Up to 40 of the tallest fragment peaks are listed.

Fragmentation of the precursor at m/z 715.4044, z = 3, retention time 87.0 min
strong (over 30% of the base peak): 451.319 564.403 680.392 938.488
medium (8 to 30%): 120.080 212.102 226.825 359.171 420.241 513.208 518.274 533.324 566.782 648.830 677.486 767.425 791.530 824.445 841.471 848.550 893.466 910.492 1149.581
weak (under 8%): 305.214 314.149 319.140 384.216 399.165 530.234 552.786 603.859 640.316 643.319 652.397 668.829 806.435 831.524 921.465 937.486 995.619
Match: [+304.2071]-DLFSGNPNFGNLLK[+304.2071]
Posterior probability: 0.99
PTMs: a TMTpro tag on the N-terminus and a TMTpro tag on K14
Theoretical neutral mass: 2143.1923 Da
Mass error: -0.4 ppm
Matched intensity: 84%
Bond coverage: 12 of 13
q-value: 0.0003
Source protein: Acyl-coenzyme A dehydrogenase (Bd2174, Q6ML47)
Species: Bdellovibrio bacteriovorus
Observed mass: 2143.191 Da
Order not shown by the fragments: P7-N8
Peak assignments: 120.080 [imm(F)] | 212.102 [int. NP] | 305.214 [intact tag] | 319.140 [int. NFG] | 359.171 [int. PNF] | 420.241 [b1] | 451.319 [y1] | 530.234 [int. PNFGN] | 533.324 [b2] | 564.403 [y2] | 603.859 [y8++] | 643.319 [int. PNFGNL] | 652.397 [a3] | 677.486 [y3] | 680.392 [b3] | 767.425 [b4] | 791.530 [y4] | 806.435 [y12++] | 824.445 [b5] | 831.524 [y5-NH3] | 848.550 [y5] | 910.492 [a6] | 921.465 [b6-NH3] | 938.488 [b6] | 995.619 [y6] | 1149.581 [b8]

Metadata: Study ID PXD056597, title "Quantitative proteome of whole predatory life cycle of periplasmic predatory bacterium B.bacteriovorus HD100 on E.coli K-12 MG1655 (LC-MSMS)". The sample under study is from Bdellovibrio bacteriovorus HD100. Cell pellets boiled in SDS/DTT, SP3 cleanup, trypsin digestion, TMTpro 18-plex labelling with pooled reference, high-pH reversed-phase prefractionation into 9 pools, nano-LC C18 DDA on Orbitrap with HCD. The protease used was trypsin. Data acquired on Orbitrap Fusion Lumos.